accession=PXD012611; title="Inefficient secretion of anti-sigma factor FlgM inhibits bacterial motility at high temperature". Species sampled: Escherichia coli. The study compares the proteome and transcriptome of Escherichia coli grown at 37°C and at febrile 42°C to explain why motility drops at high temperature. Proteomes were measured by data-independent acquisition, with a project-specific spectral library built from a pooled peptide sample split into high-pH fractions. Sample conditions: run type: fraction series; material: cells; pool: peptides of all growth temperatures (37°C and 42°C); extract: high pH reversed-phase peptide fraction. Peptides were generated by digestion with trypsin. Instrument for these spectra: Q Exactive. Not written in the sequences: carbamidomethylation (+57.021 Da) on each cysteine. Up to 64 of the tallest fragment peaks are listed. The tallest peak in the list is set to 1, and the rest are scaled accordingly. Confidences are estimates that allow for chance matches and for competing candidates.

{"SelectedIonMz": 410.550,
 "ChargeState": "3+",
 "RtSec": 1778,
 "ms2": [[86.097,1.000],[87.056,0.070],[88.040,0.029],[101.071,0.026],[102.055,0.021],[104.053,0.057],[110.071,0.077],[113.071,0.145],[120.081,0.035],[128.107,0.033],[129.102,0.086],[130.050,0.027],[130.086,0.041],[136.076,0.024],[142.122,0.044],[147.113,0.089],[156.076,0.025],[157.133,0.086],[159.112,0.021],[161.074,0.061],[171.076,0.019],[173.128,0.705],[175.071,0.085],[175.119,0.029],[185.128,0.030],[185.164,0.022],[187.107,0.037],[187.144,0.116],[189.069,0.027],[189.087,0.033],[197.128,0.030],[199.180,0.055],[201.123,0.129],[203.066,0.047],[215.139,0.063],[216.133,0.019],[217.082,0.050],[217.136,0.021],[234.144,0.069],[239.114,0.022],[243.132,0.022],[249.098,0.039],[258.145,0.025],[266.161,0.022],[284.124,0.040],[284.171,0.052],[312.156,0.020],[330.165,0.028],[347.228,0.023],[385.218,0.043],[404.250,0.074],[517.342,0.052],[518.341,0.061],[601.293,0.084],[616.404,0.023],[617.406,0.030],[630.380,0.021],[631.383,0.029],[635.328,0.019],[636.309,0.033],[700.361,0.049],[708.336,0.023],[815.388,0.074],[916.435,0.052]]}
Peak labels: [(147.113, "y1 +K"), (284.171, "y2 +H"), (385.218, "y3 +T"), (601.293, "y5 +SE"), (700.361, "y6 +V"), (815.388, "y7 +D"), (916.435, "y8 +T"), (201.123, "b2 +SL"), (129.102, "y1-H2O"), (130.086, "y1-NH3"), (266.161, "y2-H2O"), (173.128, "a2"), (159.112, "int(VS-CO)"), (187.107, "int(VS)"), (187.144, "int(IT-CO)"), (189.087, "int(TD-CO)"), (197.128, "int(IT-H2O)"), (215.139, "int(IT)"), (217.082, "int(TD)"), (239.114, "int(TH)"), (312.156, "int(ITD-H2O)"), (330.165, "int(ITD)"), (86.097, "imm(L/I)"), (88.040, "imm(D)"), (102.055, "imm(E)"), (110.071, "imm(H)")]
ID: SLITDVSETHK
Estimated probability: 99%
Modifications: none | Molecular formula: C52H88N14O20 | Calculated mass: 1228.6299 Da | Matched intensity: 65% | Source protein: Ribonuclease D (rnd, P09155) | Residues: 312-322 | Observed mass: 1228.628 Da | Stretches of unproven order: S1-L2, S7-E8